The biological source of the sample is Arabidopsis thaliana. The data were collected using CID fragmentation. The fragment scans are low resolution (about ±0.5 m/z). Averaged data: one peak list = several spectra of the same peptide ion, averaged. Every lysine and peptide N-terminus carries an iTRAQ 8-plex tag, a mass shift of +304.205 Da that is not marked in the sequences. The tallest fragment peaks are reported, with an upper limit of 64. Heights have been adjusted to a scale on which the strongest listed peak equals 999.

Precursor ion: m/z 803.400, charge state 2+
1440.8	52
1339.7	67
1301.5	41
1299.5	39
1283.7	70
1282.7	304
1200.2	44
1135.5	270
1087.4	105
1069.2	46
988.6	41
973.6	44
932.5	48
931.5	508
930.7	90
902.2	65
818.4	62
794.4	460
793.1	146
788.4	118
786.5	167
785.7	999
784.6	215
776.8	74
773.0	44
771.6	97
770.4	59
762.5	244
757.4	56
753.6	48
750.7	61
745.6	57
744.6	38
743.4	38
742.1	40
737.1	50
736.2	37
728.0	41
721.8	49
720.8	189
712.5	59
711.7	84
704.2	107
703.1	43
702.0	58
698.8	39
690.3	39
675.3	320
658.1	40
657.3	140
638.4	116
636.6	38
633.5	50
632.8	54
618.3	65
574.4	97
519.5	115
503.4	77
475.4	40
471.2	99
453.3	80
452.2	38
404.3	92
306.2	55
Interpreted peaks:
- y3-18, 306.2
- y4-18, 453.3
- y4, 471.2
- b2, 519.5
- y5, 618.3
- b3, 633.5
- y6-18, 657.3
- y6-18 isotope, 658.1
- y6, 675.3
- b4, 704.2
- y7-18, 770.4
- y7, 788.4
- p-18^2, 794.4
- b5, 818.4
- b6, 931.5
- b6 isotope, 932.5
- b7, 988.6
- y10, 1087.4
- b8, 1135.5
- b9, 1282.7
- b9 isotope, 1283.7
- b10, 1339.7
- b11, 1440.8
Proposed peptide: TINANIGM(ox)FGTM(ox) (99%)
Modified residues: oxidation on M8 and oxidation on M12; Calculated monoisotopic mass: 1604.7845 Da; Explained intensity: 45%; Bond coverage: 10 of 11; Order not fixed by the main ion series: T1-I2